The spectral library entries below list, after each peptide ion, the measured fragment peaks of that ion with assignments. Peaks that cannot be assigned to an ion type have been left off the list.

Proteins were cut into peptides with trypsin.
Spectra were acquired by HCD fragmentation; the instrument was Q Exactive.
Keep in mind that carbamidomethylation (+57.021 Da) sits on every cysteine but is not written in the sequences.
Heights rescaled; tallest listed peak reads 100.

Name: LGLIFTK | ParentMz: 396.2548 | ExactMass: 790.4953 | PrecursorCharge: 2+
# mz|Int.|label
74.061|2|imm. T
84.081|3|imm. K-NH3
86.097|100|imm. L/I
120.081|6|imm. F
129.102|4|y1-H2O
143.118|7|a2
147.113|5|y1
171.112|10|b2
199.180|3|int(LI-CO)
227.175|2|int(LI)
230.150|2|y2-H2O
248.160|8|y2
284.197|8|b3
508.312|7|y4
621.396|5|y5
678.418|15|y6
Assignment confidence: 98%

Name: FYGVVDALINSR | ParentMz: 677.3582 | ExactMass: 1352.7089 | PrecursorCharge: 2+
# mz|Int.|label
120.081|100|imm. F
136.076|84|imm. Y
175.119|27|y1
200.139|21|int(IN-CO)
228.134|15|int(IN)
283.144|63|a2
311.139|38|b2
368.160|42|b3
376.193|12|y3
439.234|19|a4
467.229|10|b4
489.281|15|y4
673.398|27|y6
788.424|46|y7
887.494|64|y8
1043.583|59|y10
Assignment confidence: 99%

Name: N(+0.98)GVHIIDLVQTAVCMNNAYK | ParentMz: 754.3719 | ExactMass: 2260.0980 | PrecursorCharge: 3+
# mz|Int.|label
173.092|6|int(TA)
212.103|31|int(QT-H2O)
228.134|7|int(VQ)
230.113|6|int(QT)
310.176|11|y2
409.182|8|b4
432.234|7|b8^2+
450.688|10|y7^2+
481.768|9|b9^2+
495.256|7|y4
500.222|5|y8^2+
522.266|17|b5
545.798|8|b10^2+
587.316|38|b11-H2O^2+
596.321|12|b11^2+
609.295|17|y5
622.834|14|b12-H2O^2+
635.351|13|b6
641.286|9|y11-H2O^2+
740.338|31|y6
750.377|35|b7
863.461|100|b8
883.337|6|y7-NH3
900.368|78|y7
934.532|6|a9
962.529|82|b9
999.437|64|y8
1070.472|27|y9
1090.588|12|b10
1171.522|28|y10
1244.670|6|b12-H2O
1282.557|8|y11-NH3
1299.582|7|y11
Assignment confidence: 95%

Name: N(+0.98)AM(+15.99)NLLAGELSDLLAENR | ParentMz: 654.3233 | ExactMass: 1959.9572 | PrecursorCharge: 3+
# mz|Int.|label
175.119|12|y1
187.071|13|b2
201.123|10|int(LS)
258.108|7|int(AGE)
272.135|5|y2-NH3
289.161|24|y2
298.139|5|int(LSD-H2O)
316.150|10|int(LSD)
334.106|6|b3
418.204|27|y3
472.216|6|y4-NH3
489.241|100|y4
544.206|14|b5-NH3
561.232|21|b5
602.325|79|y5
657.292|13|b6-NH3
674.317|21|b6
715.408|26|y6
728.326|9|b7-NH3
745.354|23|b7
802.376|10|b8
899.459|7|y8-H2O
913.400|5|b9-H2O
914.396|8|b9-NH3
917.467|52|y8
931.417|34|b9
1044.498|6|b10
1246.563|11|b12
Assignment confidence: 95%